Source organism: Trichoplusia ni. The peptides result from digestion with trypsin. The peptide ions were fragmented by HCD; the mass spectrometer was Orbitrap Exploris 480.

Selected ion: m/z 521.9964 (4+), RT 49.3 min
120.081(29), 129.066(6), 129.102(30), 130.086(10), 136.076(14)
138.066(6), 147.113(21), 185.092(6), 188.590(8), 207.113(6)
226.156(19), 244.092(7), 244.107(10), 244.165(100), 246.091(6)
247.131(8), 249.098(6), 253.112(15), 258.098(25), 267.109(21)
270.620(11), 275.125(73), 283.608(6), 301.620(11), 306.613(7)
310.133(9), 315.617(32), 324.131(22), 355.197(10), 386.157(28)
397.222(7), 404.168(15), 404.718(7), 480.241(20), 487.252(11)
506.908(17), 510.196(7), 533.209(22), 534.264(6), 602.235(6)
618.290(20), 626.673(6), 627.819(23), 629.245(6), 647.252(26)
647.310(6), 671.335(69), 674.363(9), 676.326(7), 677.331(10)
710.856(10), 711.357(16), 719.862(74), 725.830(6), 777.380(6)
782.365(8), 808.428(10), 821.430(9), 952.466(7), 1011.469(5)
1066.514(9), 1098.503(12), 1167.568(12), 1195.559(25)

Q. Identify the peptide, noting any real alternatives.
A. HHEENPSGRIYFMNEPK
Posterior probability: 99%

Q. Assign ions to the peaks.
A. y1+ (147.113), y2+ (244.165), y4+ (487.252), y5+ (618.290), y10++ (627.819), y11++ (671.335), y12++ (719.862), y12+++ (480.241), b2+ (275.125), b2++ (138.066), b3+ (404.168), b4+ (533.209), b4++ (267.109), b5+ (647.252), b5++ (324.131), y1-H2O+ (129.102), y1-NH3+ (130.086), y2-H2O+ (226.156), y3-H2O+ (355.197), y12-H2O++ (710.856), b3-H2O+ (386.157), b5-H2O+ (629.245), b5-NH3++ (315.617), b12-NH3++ (725.830), a2+ (247.131), internal PS (185.092), internal EN (244.092), internal MN (246.091), internal HEEN (510.196), internal PSGRIY (674.363), imm. F (120.081), imm. Y (136.076), y12-H2O++ M+1 (711.357)

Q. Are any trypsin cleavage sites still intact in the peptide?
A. Cleavage was missed after R9, for a total of 1.

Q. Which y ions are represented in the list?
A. y1, y2, y4, y5, y10, y11 and y12.